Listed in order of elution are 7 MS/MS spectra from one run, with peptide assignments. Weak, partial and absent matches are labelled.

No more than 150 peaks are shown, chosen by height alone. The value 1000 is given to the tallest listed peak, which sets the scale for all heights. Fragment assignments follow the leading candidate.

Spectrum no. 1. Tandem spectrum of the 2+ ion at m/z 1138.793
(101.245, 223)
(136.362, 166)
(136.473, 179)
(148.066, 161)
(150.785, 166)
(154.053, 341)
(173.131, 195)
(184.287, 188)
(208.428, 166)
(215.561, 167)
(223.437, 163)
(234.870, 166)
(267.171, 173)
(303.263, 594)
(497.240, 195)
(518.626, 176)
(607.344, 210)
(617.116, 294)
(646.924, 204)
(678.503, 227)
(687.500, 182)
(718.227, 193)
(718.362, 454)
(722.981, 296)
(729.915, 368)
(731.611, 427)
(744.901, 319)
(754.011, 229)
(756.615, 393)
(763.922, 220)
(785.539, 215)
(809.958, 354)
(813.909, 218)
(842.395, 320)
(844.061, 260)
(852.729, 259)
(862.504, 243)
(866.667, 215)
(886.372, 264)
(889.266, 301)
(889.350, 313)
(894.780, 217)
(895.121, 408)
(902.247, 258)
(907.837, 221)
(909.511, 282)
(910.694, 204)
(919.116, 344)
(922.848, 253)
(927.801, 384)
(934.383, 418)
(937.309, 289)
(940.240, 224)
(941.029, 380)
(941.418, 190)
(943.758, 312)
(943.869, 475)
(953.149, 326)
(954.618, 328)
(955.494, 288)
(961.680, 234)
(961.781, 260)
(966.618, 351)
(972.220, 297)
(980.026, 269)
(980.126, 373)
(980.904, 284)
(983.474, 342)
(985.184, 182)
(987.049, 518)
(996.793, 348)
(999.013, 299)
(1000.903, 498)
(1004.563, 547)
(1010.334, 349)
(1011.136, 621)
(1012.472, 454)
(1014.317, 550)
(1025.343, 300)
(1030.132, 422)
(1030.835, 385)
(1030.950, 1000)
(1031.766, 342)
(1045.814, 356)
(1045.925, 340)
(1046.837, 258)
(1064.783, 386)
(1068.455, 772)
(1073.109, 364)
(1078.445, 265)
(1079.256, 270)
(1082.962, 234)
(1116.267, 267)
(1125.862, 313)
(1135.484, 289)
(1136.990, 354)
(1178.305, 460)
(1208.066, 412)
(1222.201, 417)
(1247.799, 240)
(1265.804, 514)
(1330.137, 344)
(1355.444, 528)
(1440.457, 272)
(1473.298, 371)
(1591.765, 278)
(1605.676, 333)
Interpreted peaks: none
What it could be: unknown

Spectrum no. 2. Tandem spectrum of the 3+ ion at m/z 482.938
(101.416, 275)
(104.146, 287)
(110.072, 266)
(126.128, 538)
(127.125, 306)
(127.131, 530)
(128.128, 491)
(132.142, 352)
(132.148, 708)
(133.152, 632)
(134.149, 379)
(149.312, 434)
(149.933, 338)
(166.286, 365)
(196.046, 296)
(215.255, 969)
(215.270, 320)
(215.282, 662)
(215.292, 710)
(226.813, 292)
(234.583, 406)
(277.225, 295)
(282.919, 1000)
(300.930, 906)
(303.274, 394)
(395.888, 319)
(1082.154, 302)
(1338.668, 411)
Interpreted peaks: none
What it could be: unidentified

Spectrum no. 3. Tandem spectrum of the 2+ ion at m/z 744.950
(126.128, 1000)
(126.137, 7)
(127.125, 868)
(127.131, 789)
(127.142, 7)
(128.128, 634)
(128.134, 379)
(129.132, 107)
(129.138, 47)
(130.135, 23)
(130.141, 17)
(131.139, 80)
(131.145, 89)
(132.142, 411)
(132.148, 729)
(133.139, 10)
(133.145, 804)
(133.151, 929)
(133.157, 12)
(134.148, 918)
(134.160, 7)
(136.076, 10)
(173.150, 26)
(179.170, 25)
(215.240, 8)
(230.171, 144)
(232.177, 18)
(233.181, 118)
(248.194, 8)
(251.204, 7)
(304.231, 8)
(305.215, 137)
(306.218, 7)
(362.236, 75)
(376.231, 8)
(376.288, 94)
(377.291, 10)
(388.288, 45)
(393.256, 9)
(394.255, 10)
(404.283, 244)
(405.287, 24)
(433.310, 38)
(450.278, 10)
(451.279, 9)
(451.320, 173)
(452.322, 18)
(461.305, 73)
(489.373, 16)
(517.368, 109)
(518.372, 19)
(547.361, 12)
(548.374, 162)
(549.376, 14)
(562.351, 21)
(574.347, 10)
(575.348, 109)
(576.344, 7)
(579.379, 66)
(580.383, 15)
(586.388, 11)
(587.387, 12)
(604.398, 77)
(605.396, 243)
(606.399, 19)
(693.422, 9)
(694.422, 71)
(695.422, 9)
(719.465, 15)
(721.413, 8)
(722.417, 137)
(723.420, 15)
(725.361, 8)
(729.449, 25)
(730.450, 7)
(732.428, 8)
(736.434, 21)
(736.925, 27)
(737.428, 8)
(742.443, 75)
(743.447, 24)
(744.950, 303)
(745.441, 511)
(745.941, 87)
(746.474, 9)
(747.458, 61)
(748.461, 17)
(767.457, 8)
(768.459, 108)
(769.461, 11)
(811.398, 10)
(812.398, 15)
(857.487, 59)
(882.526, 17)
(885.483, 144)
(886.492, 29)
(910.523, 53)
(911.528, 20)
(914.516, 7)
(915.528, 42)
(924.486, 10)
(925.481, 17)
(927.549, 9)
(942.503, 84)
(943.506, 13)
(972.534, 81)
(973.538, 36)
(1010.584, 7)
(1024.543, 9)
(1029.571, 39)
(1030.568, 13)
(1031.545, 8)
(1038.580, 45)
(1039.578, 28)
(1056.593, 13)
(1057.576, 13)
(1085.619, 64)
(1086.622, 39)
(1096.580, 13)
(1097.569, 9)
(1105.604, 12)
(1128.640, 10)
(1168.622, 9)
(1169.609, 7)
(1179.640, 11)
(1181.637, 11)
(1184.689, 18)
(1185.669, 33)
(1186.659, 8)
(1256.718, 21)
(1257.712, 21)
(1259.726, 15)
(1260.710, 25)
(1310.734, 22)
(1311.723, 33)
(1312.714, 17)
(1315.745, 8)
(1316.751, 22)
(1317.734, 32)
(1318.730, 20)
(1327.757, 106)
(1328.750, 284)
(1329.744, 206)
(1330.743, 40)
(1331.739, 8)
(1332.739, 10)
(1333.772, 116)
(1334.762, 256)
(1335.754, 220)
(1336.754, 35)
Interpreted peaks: none
What it could be: not identified

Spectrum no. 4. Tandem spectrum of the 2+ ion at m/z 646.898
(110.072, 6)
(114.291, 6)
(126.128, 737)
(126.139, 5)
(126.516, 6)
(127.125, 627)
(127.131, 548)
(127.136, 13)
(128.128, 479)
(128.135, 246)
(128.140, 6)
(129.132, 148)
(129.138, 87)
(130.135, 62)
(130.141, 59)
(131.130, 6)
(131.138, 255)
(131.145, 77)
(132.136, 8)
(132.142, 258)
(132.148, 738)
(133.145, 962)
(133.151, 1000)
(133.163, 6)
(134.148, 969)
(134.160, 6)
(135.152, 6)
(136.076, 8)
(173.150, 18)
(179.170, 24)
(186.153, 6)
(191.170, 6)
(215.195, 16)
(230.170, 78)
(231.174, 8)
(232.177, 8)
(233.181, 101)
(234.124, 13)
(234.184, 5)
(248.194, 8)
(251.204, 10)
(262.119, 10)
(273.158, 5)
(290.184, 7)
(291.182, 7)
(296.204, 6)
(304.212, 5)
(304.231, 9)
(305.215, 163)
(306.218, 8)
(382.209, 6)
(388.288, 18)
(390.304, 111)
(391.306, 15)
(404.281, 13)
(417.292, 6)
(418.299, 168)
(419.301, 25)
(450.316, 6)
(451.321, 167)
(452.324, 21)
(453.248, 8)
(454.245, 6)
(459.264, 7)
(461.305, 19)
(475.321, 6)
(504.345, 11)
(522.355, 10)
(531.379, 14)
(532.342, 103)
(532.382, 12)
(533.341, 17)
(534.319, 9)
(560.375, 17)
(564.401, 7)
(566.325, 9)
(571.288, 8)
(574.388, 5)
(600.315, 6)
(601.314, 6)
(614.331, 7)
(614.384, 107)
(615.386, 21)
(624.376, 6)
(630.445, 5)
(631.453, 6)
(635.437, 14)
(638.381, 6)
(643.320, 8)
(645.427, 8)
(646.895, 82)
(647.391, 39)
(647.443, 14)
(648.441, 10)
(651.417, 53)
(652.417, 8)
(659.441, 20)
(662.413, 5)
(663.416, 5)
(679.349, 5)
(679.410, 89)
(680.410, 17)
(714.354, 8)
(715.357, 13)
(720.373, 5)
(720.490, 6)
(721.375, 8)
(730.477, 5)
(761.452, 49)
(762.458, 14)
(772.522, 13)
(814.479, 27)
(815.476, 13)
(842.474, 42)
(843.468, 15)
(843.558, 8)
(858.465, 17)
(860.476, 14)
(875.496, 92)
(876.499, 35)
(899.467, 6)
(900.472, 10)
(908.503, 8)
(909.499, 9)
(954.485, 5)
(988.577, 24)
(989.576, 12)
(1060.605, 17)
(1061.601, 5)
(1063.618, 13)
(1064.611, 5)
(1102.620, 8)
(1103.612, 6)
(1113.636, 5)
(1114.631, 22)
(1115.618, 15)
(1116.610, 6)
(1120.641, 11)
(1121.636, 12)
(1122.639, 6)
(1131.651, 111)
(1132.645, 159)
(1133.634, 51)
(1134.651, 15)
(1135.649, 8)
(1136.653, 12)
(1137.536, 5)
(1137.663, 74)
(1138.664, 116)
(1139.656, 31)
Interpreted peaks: none
What it could be: not identified

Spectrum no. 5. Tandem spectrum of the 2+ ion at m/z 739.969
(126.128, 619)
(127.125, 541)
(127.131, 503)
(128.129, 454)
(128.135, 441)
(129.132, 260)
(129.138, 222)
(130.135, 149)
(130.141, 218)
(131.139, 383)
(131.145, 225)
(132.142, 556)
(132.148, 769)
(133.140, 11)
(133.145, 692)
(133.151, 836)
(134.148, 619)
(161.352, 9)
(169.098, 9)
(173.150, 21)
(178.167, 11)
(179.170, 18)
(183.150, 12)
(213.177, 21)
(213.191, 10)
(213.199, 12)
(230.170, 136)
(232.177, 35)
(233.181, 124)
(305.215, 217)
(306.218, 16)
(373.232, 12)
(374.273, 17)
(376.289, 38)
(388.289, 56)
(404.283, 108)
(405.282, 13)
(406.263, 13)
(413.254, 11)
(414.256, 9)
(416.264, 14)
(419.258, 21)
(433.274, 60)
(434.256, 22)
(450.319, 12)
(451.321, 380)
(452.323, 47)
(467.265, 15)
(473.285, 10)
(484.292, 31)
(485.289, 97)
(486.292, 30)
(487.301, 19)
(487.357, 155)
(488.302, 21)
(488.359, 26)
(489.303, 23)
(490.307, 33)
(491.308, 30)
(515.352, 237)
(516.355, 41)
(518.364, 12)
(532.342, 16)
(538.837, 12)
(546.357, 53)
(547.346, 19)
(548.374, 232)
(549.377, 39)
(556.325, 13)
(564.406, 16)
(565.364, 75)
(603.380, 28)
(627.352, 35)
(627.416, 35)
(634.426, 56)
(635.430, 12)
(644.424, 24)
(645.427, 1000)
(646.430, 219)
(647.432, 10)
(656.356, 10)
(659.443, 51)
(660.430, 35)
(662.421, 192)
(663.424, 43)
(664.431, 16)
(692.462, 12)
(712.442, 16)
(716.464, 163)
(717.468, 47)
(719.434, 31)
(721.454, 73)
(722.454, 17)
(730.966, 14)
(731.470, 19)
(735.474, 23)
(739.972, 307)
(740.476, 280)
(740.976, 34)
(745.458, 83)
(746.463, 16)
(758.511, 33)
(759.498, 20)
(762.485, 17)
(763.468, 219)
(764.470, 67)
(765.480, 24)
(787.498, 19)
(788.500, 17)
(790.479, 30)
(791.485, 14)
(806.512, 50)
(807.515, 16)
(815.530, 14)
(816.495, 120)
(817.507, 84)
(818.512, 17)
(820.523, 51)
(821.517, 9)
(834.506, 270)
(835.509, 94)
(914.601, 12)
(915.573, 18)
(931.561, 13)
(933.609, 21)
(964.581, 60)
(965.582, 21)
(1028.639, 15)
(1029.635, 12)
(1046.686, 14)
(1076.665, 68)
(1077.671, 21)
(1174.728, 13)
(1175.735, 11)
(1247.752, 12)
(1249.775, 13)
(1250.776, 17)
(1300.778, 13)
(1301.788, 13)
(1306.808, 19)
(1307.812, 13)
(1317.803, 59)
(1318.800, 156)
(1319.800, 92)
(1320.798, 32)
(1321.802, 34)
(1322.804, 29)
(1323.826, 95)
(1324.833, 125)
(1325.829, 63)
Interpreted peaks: none
What it could be: unidentified

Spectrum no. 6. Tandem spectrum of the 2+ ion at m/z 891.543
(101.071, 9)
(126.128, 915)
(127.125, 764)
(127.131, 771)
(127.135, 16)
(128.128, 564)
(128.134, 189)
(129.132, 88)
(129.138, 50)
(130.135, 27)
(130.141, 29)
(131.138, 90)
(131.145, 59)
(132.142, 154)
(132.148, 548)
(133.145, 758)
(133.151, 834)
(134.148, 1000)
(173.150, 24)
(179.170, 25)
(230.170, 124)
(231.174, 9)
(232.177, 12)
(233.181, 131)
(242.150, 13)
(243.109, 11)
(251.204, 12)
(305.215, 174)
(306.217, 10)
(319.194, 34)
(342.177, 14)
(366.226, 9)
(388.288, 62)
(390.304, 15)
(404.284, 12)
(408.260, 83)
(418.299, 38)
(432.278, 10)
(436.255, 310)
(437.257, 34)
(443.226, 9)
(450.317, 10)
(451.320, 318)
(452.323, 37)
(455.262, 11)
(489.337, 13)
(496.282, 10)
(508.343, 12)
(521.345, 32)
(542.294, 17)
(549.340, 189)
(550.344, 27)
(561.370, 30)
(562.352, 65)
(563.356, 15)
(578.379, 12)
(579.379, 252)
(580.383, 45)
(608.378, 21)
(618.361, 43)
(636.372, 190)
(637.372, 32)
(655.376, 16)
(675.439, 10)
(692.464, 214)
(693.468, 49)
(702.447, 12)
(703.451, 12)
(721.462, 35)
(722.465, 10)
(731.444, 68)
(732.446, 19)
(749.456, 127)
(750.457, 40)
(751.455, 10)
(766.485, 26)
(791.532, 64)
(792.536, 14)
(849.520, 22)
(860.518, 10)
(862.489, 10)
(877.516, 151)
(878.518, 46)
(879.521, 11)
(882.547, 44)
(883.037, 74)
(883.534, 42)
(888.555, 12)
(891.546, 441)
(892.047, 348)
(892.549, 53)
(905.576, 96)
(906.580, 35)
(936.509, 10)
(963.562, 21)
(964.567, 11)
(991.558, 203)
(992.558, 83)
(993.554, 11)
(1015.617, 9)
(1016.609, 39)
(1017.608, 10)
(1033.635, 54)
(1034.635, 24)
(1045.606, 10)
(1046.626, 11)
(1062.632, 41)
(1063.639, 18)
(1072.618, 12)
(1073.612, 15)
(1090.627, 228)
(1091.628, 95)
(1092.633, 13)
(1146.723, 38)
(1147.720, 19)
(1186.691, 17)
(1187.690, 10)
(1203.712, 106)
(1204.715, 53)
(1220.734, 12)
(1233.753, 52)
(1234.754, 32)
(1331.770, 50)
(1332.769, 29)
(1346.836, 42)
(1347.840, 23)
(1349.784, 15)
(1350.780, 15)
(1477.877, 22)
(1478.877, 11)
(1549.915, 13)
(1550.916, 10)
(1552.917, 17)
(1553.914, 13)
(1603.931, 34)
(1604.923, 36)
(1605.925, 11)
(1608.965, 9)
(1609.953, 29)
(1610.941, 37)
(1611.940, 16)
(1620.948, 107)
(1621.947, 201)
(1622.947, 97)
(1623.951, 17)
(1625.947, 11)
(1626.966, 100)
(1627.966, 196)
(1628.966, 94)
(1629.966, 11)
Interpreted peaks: none
What it could be: unidentified

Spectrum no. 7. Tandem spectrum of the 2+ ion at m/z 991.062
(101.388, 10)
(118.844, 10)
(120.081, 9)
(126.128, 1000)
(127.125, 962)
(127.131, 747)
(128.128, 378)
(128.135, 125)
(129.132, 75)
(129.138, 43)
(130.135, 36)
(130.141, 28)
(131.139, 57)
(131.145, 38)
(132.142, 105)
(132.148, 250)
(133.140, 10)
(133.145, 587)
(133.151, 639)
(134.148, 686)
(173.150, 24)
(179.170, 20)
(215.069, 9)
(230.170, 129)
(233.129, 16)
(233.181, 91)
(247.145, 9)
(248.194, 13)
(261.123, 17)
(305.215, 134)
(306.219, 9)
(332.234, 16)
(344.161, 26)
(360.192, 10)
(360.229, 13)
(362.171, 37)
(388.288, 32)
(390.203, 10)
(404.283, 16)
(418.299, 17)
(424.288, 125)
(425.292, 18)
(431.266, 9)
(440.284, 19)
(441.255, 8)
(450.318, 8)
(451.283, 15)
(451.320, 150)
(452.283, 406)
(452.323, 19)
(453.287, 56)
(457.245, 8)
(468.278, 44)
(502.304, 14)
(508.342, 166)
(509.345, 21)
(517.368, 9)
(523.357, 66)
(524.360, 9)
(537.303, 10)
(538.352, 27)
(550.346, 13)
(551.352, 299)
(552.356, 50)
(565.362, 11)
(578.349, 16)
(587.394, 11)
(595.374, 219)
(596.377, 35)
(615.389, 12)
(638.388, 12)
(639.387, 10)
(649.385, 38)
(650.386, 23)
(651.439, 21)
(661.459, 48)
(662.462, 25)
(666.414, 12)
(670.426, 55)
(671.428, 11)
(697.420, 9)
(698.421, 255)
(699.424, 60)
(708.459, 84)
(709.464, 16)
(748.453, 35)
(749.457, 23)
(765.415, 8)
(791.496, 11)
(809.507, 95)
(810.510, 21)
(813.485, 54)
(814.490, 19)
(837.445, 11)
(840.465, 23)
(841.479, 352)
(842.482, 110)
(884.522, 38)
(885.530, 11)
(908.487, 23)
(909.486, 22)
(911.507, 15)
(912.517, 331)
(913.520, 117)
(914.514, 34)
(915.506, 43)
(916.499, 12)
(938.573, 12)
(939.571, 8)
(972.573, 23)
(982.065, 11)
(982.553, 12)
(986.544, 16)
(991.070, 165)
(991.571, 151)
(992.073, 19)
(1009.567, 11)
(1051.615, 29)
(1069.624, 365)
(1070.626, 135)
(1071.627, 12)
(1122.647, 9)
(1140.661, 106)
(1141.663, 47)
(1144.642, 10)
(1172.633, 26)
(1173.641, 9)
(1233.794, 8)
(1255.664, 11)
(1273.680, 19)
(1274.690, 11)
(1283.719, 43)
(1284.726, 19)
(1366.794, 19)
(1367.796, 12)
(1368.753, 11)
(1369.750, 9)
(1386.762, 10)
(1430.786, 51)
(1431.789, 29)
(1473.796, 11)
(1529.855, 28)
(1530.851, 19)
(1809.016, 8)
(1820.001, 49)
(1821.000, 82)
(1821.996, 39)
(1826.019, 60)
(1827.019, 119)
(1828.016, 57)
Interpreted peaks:
451.320 y1 +K(+304.21)
508.342 y2 +G
595.374 y3 +S
708.459 y4 +L
809.507 y5 +T
1283.719 y9
1430.786 y10 +F
1529.855 y11 +V
452.283 b1 +(+304.21)-F
551.352 b2 +V
698.421 b3 +F
1172.633 b7
1273.680 b8 +T
1386.762 b9 +L
1473.796 b10 +S
578.349 y3-NH3
791.496 y5-H2O
1255.664 b8-H2O
1368.753 b9-H2O
424.288 a1
523.357 a2
670.426 a3
1144.642 a7
982.065 precursor-H2O^2
982.553 precursor-NH3^2
991.070 precursor^2
247.145 VF internal
120.081 imm. F
305.215 tag ion
126.128 reporter
127.125 reporter
127.131 reporter
128.128 reporter
128.135 reporter
129.132 reporter
129.138 reporter
130.135 reporter
130.141 reporter
131.139 reporter
131.145 reporter
132.142 reporter
132.148 reporter
133.140 reporter
133.145 reporter
133.151 reporter
134.148 reporter
306.219 tag ion 13C
425.292 a1 13C
452.323 y1 13C
453.287 b1 13C
509.345 y2 13C
524.360 a2 13C
552.356 b2 13C
596.377 y3 13C
671.428 a3 13C
699.424 b3 13C
709.464 y4 13C
810.510 y5 13C
991.571 precursor^2 13C
992.073 precursor^2 13C2
1173.641 b7 13C
1274.690 b8 13C
1284.726 y9 13C
1369.750 b9-H2O 13C
1431.789 y10 13C
1530.851 y11 13C
What it could be:
#1 (+304.21)-FVFETPFTLSGK(+304.21) | 0.80
#2 other | 0.20

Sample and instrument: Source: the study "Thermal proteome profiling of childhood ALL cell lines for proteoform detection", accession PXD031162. The sample analysed here came from Homo sapiens. enzyme=trypsin. MS instrument: Q Exactive HF | fragmentation: HCD.